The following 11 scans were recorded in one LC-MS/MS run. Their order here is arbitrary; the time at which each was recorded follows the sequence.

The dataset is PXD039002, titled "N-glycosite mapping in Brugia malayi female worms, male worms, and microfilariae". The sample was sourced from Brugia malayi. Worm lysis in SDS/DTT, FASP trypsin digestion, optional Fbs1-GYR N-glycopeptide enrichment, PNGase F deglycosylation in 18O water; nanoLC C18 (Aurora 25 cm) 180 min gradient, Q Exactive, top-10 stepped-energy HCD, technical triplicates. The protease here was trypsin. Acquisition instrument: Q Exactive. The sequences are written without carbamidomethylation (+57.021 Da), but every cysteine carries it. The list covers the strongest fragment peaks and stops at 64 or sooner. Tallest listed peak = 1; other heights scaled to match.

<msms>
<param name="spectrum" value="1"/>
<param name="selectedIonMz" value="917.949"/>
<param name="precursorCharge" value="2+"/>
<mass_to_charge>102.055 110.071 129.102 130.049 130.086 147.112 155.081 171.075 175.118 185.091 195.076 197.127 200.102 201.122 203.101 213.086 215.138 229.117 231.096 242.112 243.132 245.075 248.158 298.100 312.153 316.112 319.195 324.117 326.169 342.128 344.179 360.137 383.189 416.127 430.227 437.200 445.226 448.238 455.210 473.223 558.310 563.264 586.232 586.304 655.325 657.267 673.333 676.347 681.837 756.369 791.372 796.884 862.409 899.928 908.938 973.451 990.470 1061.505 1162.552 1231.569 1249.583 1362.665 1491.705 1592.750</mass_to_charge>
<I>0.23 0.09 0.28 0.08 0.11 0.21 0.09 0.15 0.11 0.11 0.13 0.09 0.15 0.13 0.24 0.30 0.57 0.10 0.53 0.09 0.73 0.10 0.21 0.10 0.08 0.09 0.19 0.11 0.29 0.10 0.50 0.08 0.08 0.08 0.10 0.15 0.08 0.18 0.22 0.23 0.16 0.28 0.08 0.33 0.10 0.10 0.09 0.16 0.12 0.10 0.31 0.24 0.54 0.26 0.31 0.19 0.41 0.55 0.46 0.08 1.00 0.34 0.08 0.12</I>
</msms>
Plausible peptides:
1. LETELSTAQADLDEATK	near certain
Fragment ions: 147.11 -> y1; 248.16 -> y2; 319.20 -> y3; 448.24 -> y4; 563.26 -> y5; 676.35 -> y6; 791.37 -> y7; 862.41 -> y8; 990.47 -> y9; 1061.51 -> y10; 1162.55 -> y11; 1249.58 -> y12; 1362.67 -> y13; 681.84 -> y13++; 1491.71 -> y14; 1592.75 -> y15; 796.88 -> y15++; 243.13 -> b2; 344.18 -> b3; 473.22 -> b4; 586.30 -> b5; 673.33 -> b6; 129.10 -> y1-H2O; 130.09 -> y1-NH3; 430.23 -> y4-H2O; 1231.57 -> y12-H2O; 326.17 -> b3-H2O; 455.21 -> b4-H2O; 655.33 -> b6-H2O; 756.37 -> b7-H2O; 215.14 -> a2; 445.23 -> a4; 558.31 -> a5; 908.94 -> prec-H2O++; 200.10 -> int. AQ; 201.12 -> int. LS; 203.10 -> int. ET-CO; 213.09 -> int. ET-H2O; 229.12 -> int. DL; 231.10 -> int. ET; 245.08 -> int. DE; 298.10 -> int. DEA-H2O; 316.11 -> int. DEA; 342.13 -> int. ETE-H2O; 360.14 -> int. ETE; 102.06 -> immonium E
Eluted at 125.4 min

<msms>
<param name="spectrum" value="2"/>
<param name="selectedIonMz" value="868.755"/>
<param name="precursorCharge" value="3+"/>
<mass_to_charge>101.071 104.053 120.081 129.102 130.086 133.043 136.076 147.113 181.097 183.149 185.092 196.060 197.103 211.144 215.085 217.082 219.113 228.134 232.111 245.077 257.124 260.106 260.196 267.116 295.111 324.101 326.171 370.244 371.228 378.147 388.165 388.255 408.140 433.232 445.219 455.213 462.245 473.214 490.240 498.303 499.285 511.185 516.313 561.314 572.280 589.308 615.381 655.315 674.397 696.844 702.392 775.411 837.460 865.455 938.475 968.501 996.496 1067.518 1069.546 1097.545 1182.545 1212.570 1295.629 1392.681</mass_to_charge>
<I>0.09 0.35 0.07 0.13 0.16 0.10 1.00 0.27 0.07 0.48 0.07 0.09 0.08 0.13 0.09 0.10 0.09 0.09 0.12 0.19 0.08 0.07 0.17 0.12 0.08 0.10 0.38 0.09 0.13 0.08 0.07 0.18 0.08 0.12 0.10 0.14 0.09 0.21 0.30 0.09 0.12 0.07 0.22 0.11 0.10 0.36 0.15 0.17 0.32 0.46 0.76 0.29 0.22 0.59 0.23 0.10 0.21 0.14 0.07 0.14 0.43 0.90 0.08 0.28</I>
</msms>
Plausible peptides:
1. RGFEVIYMTDPIDEYCVQQLK	near certain
Fragment ions: 147.11 -> y1; 260.20 -> y2; 388.26 -> y3; 516.31 -> y4; 615.38 -> y5; 775.41 -> y6; 938.48 -> y7; 1067.52 -> y8; 1182.55 -> y9; 1295.63 -> y10; 1392.68 -> y11; 696.84 -> y11++; 490.24 -> b4; 589.31 -> b5; 702.39 -> b6; 865.46 -> b7; 433.23 -> b7++; 996.50 -> b8; 1097.55 -> b9; 1212.57 -> b10; 655.32 -> b11++; 129.10 -> y1-H2O; 130.09 -> y1-NH3; 370.24 -> y3-H2O; 371.23 -> y3-NH3; 498.30 -> y4-H2O; 499.29 -> y4-NH3; 197.10 -> b2-NH3; 473.21 -> b4-NH3; 572.28 -> b5-NH3; 462.25 -> a4; 561.31 -> a5; 674.40 -> a6; 837.46 -> a7; 968.50 -> a8; 1069.55 -> a9; 183.15 -> int. PI-CO; 211.14 -> int. PI; 217.08 -> int. TD; 228.13 -> int. VQ; 232.11 -> int. CV-CO; 245.08 -> int. DE; 257.12 -> int. QQ; 260.11 -> int. CV; 267.12 -> int. YM-CO; 295.11 -> int. YM; 324.10 -> int. YC; 326.17 -> int. DPI; 388.17 -> int. CVQ; 408.14 -> int. DEY; 455.21 -> int. PIDE; 511.19 -> int. YMTD; 101.07 -> immonium Q; 104.05 -> immonium M; 120.08 -> immonium F; 133.04 -> immonium C(cam); 136.08 -> immonium Y
Eluted at 162.5 min

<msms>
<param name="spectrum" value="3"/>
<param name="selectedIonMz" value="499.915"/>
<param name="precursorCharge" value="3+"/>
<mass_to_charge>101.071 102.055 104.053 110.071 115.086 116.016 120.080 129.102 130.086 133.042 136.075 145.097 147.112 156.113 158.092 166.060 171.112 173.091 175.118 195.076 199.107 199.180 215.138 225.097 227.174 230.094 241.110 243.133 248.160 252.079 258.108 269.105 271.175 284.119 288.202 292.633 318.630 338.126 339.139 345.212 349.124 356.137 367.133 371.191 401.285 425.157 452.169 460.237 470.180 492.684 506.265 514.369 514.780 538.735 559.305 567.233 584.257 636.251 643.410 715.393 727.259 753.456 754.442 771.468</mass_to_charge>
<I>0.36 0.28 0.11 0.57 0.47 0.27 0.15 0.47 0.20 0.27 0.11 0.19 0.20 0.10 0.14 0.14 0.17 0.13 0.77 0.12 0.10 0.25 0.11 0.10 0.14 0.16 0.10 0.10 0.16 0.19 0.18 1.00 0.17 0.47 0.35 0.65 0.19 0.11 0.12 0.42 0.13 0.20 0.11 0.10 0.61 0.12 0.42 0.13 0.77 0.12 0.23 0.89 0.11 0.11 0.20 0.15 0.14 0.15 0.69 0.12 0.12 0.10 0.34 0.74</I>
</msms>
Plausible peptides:
1. MHSNPCQELILR	near certain
Fragment ions: 175.12 -> y1; 288.20 -> y2; 401.29 -> y3; 514.37 -> y4; 643.41 -> y5; 771.47 -> y6; 514.78 -> y8++; 269.11 -> b2; 356.14 -> b3; 470.18 -> b4; 567.23 -> b5; 284.12 -> b5++; 727.26 -> b6; 492.68 -> b8++; 158.09 -> y1-NH3; 271.18 -> y2-NH3; 753.46 -> y6-H2O; 754.44 -> y6-NH3; 506.27 -> y8-NH3++; 338.13 -> b3-H2O; 452.17 -> b4-H2O; 241.11 -> a2; 199.18 -> int. LI-CO; 215.14 -> int. EL-CO; 225.10 -> int. HS; 227.17 -> int. LI; 243.13 -> int. EL; 258.11 -> int. QE; 339.14 -> int. HSN; 371.19 -> int. QEL; 101.07 -> immonium Q; 102.06 -> immonium E; 104.05 -> immonium M; 110.07 -> immonium H; 133.04 -> immonium C(cam)
Eluted at 144.1 min

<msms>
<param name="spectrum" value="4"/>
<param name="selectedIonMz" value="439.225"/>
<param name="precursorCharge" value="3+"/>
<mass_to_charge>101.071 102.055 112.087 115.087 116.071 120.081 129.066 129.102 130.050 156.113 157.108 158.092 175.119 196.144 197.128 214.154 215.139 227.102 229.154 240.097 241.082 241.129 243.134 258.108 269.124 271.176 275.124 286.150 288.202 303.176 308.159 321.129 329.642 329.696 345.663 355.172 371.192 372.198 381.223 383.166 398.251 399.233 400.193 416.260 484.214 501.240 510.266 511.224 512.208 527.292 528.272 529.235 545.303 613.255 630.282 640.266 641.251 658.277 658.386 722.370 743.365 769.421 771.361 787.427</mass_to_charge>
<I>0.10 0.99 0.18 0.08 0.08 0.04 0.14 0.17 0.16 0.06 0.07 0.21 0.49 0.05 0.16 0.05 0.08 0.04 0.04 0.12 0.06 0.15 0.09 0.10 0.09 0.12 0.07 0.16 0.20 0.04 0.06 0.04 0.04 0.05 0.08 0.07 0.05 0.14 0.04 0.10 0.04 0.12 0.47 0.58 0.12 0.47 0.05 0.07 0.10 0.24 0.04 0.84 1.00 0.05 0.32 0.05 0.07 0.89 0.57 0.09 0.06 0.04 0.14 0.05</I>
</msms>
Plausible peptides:
1. RENEELEQIR	near certain
Fragment ions: 175.12 -> y1; 288.20 -> y2; 416.26 -> y3; 545.30 -> y4; 658.39 -> y5; 329.70 -> y5++; 787.43 -> y6; 286.15 -> b2; 400.19 -> b3; 529.24 -> b4; 658.28 -> b5; 329.64 -> b5++; 771.36 -> b6; 157.11 -> y1-H2O; 158.09 -> y1-NH3; 271.18 -> y2-NH3; 398.25 -> y3-H2O; 399.23 -> y3-NH3; 527.29 -> y4-H2O; 528.27 -> y4-NH3; 769.42 -> y6-H2O; 269.12 -> b2-NH3; 383.17 -> b3-NH3; 511.22 -> b4-H2O; 512.21 -> b4-NH3; 640.27 -> b5-H2O; 641.25 -> b5-NH3; 321.13 -> b5-NH3++; 372.20 -> a3; 501.24 -> a4; 630.28 -> a5; 743.37 -> a6; 215.14 -> int. EL-CO; 240.10 -> int. EQ-H2O; 243.13 -> int. EL; 258.11 -> int. EQ; 371.19 -> int. LEQ; 101.07 -> immonium Q; 102.06 -> immonium E; 112.09 -> immonium R-NH3
Eluted at 131.7 min

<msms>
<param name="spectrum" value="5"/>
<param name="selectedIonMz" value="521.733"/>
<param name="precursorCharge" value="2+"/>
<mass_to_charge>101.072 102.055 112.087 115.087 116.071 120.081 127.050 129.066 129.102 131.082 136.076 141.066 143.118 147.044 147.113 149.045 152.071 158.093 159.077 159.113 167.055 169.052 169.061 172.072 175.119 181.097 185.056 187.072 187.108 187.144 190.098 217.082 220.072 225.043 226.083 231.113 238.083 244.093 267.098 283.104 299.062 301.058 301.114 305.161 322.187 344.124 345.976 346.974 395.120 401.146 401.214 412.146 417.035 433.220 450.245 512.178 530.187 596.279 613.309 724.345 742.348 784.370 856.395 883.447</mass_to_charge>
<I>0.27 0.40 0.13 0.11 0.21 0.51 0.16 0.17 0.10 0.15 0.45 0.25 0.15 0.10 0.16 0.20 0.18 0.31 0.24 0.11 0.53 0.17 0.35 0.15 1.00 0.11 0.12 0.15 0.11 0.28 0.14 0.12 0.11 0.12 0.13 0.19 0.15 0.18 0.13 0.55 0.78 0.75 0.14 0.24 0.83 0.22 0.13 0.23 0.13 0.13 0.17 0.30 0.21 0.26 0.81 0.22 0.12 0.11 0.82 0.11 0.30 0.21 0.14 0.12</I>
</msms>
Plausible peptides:
1. EGNEYQFR	near certain
Fragment ions: 175.12 -> y1; 322.19 -> y2; 450.25 -> y3; 613.31 -> y4; 742.35 -> y5; 856.40 -> y6; 187.07 -> b2; 301.11 -> b3; 158.09 -> y1-NH3; 305.16 -> y2-NH3; 433.22 -> y3-NH3; 596.28 -> y4-NH3; 724.35 -> y5-H2O; 169.06 -> b2-H2O; 283.10 -> b3-H2O; 412.15 -> b4-H2O; 102.06 -> a1; 159.08 -> a2; 172.07 -> int. GN; 226.08 -> int. NE-H2O; 244.09 -> int. NE; 101.07 -> immonium Q; 112.09 -> immonium R-NH3; 120.08 -> immonium F; 136.08 -> immonium Y
Eluted at 108.3 min

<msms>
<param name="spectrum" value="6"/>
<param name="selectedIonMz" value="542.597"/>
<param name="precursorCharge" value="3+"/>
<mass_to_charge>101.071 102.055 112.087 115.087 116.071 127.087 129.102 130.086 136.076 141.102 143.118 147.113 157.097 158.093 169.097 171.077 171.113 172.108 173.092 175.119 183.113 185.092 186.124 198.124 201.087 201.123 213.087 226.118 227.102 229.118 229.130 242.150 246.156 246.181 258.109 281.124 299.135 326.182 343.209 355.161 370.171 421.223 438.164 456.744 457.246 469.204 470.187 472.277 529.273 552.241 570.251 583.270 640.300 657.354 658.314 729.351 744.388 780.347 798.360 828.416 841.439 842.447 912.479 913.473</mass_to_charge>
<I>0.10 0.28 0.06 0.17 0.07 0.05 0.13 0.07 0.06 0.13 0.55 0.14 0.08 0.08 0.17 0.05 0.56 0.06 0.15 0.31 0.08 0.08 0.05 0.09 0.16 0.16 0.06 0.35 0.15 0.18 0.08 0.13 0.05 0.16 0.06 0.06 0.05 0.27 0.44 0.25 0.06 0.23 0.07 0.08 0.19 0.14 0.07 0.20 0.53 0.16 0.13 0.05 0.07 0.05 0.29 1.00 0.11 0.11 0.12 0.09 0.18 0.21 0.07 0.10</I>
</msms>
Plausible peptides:
1. IDPQENTVAEGEPAR	near certain
Fragment ions: 175.12 -> y1; 246.16 -> y2; 343.21 -> y3; 172.11 -> y3++; 529.27 -> y5; 658.31 -> y6; 729.35 -> y7; 828.42 -> y8; 229.12 -> b2; 583.27 -> b5; 798.36 -> b7; 158.09 -> y1-NH3; 229.13 -> y2-NH3; 326.18 -> y3-NH3; 640.30 -> y6-H2O; 780.35 -> b7-H2O; 201.12 -> a2; 258.11 -> int. AEG; 355.16 -> int. PQE; 469.20 -> int. PQEN; 470.19 -> int. DPQE; 570.25 -> int. PQENT; 101.07 -> immonium Q; 102.06 -> immonium E; 112.09 -> immonium R-NH3
Eluted at 94.3 min

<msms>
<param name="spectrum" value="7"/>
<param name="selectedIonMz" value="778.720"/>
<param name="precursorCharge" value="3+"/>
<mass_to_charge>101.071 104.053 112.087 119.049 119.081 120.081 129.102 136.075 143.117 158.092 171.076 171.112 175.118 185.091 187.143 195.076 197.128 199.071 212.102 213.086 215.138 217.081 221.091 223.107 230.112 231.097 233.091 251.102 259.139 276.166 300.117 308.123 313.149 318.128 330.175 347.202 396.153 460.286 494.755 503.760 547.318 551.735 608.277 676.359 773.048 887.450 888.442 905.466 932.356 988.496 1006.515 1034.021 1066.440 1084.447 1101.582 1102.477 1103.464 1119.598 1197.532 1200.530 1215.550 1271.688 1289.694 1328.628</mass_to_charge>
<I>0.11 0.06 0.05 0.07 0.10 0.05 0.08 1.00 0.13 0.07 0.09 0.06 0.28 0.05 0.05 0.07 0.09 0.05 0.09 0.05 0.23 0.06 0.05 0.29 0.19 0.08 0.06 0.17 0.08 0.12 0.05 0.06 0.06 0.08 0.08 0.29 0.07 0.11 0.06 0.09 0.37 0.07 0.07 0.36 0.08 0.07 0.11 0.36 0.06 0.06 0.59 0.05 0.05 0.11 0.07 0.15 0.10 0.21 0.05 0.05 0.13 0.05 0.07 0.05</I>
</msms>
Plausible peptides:
1. YSYGSTDTGLGILTQTESIATR	near certain
Fragment ions: 175.12 -> y1; 276.17 -> y2; 347.20 -> y3; 460.29 -> y4; 547.32 -> y5; 676.36 -> y6; 905.47 -> y8; 1006.52 -> y9; 503.76 -> y9++; 1119.60 -> y10; 1289.69 -> y12; 251.10 -> b2; 932.36 -> b9; 1215.55 -> b12; 1328.63 -> b13; 158.09 -> y1-NH3; 259.14 -> y2-NH3; 330.18 -> y3-NH3; 887.45 -> y8-H2O; 888.44 -> y8-NH3; 988.50 -> y9-H2O; 494.76 -> y9-H2O++; 1101.58 -> y10-H2O; 1271.69 -> y12-H2O; 1034.02 -> y20-NH3++; 233.09 -> b2-H2O; 396.15 -> b3-H2O; 1084.45 -> b11-H2O; 1197.53 -> b12-H2O; 223.11 -> a2; 773.05 -> prec-NH3+++; 143.12 -> int. GL-CO; 171.11 -> int. GL; 187.14 -> int. LT-CO; 197.13 -> int. LT-H2O; 199.07 -> int. TD-H2O; 212.10 -> int. TQ-H2O; 213.09 -> int. TE-H2O; 215.14 -> int. LT; 217.08 -> int. TD; 221.09 -> int. YG; 230.11 -> int. TQ; 231.10 -> int. TE; 300.12 -> int. TDT-H2O; 308.12 -> int. SYG; 318.13 -> int. TDT; 101.07 -> immonium Q; 112.09 -> immonium R-NH3; 136.08 -> immonium Y
Eluted at 145.9 min

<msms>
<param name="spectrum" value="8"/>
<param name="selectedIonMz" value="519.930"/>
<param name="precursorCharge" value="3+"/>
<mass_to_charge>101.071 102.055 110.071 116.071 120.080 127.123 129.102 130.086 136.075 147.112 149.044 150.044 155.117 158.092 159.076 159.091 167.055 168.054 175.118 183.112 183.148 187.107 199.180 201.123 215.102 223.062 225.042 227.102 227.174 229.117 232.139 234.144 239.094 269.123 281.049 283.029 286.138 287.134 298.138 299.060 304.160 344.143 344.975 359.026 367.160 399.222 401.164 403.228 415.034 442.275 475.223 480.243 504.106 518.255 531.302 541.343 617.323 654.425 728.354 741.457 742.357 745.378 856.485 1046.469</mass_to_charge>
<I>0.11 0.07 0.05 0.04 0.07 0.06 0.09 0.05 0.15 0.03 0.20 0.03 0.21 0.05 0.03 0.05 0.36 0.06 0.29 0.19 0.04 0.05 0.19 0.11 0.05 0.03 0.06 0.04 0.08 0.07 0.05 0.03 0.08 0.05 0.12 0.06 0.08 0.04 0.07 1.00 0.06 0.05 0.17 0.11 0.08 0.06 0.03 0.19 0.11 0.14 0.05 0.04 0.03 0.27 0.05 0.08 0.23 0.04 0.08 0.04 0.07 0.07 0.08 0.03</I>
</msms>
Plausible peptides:
1. LLGDLDDAQVDVER	near certain
Fragment ions: 175.12 -> y1; 304.16 -> y2; 403.23 -> y3; 518.26 -> y4; 617.32 -> y5; 745.38 -> y6; 1046.47 -> y9; 227.17 -> b2; 399.22 -> b4; 742.36 -> b7; 158.09 -> y1-NH3; 287.13 -> y2-NH3; 728.35 -> y6-NH3; 199.18 -> a2; 286.14 -> int. LGD; 344.14 -> int. DLD; 401.16 -> int. GDLD; 101.07 -> immonium Q; 102.06 -> immonium E
Eluted at 129.3 min

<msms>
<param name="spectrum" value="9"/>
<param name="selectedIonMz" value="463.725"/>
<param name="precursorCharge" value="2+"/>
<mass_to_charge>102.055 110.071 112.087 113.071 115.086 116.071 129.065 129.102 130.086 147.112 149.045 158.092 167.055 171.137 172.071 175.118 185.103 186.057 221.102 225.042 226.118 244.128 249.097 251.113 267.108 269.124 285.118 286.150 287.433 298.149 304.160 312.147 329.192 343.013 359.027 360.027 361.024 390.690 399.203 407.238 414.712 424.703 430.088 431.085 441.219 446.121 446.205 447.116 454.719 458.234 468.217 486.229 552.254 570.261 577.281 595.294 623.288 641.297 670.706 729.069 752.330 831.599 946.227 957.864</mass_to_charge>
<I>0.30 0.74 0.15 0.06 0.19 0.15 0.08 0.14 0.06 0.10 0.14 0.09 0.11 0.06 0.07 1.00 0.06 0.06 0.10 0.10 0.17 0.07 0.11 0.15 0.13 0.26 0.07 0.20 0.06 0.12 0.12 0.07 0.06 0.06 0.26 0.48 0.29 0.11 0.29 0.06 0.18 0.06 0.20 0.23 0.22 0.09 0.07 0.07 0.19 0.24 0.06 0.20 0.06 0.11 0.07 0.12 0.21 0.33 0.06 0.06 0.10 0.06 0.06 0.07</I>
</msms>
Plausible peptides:
1. ERAEHER	near certain
Fragment ions: 175.12 -> y1; 304.16 -> y2; 441.22 -> y3; 570.26 -> y4; 641.30 -> y5; 399.20 -> y6++; 286.15 -> b2; 486.23 -> b4; 623.29 -> b5; 312.15 -> b5++; 752.33 -> b6; 158.09 -> y1-NH3; 552.25 -> y4-H2O; 390.69 -> y6-NH3++; 269.12 -> b2-NH3; 468.22 -> b4-H2O; 102.06 -> a1; 329.19 -> a3; 458.23 -> a4; 595.29 -> a5; 454.72 -> prec-H2O++; 249.10 -> int. EH-H2O; 267.11 -> int. EH; 110.07 -> immonium H; 112.09 -> immonium R-NH3
Eluted at 4.3 min

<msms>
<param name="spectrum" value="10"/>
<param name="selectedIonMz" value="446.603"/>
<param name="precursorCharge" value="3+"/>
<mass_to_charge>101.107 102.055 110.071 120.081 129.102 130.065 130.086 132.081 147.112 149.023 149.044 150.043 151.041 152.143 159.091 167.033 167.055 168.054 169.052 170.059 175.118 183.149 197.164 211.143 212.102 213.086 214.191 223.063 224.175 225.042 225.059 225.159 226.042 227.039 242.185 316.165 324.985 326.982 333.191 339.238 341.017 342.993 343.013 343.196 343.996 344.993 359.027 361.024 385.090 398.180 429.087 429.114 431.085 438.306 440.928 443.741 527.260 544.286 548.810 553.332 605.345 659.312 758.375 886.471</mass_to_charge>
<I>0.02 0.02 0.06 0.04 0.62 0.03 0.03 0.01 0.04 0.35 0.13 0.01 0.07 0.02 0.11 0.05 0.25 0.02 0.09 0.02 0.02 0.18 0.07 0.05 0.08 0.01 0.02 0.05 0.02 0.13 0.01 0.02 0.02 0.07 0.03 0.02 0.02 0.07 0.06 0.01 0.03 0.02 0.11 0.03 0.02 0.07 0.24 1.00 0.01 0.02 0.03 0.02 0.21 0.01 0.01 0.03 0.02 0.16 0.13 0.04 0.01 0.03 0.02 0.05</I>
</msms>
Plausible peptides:
1. KIPIKVDPNWK	near certain
Fragment ions: 147.11 -> y1; 333.19 -> y2; 544.29 -> y4; 659.31 -> y5; 758.38 -> y6; 886.47 -> y7; 443.74 -> y7++; 548.81 -> y9++; 605.35 -> y10++; 242.19 -> b2; 339.24 -> b3; 129.10 -> y1-H2O; 130.09 -> y1-NH3; 316.17 -> y2-NH3; 527.26 -> y4-NH3; 224.18 -> b2-H2O; 225.16 -> b2-NH3; 101.11 -> a1; 214.19 -> a2; 440.93 -> prec-NH3+++; 159.09 -> immonium W
Eluted at 156.1 min

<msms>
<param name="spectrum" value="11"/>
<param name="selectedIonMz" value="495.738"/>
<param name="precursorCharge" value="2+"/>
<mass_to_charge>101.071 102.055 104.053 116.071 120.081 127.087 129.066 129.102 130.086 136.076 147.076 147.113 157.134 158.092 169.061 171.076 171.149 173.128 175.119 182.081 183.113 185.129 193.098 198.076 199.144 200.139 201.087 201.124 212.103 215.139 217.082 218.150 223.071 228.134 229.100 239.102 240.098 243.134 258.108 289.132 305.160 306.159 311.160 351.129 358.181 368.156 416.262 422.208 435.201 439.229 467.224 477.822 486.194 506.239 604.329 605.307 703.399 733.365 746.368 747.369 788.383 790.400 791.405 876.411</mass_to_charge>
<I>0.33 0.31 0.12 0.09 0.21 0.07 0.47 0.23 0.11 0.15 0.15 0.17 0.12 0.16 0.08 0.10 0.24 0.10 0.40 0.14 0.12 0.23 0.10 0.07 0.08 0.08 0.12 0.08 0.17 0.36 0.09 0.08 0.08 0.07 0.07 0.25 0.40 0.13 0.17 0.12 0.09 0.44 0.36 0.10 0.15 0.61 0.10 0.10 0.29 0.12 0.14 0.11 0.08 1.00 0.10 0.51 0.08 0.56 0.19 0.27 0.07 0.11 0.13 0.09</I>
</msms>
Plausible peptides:
1. EQQVAEMR	near certain
Fragment ions: 175.12 -> y1; 306.16 -> y2; 435.20 -> y3; 506.24 -> y4; 605.31 -> y5; 733.37 -> y6; 258.11 -> b2; 158.09 -> y1-NH3; 289.13 -> y2-NH3; 358.18 -> y6-H2O++; 422.21 -> y7-H2O++; 240.10 -> b2-H2O; 368.16 -> b3-H2O; 467.22 -> b4-H2O; 102.06 -> a1; 200.14 -> int. QV-CO; 201.09 -> int. AE; 228.13 -> int. QV; 101.07 -> immonium Q; 104.05 -> immonium M
Eluted at 95.2 min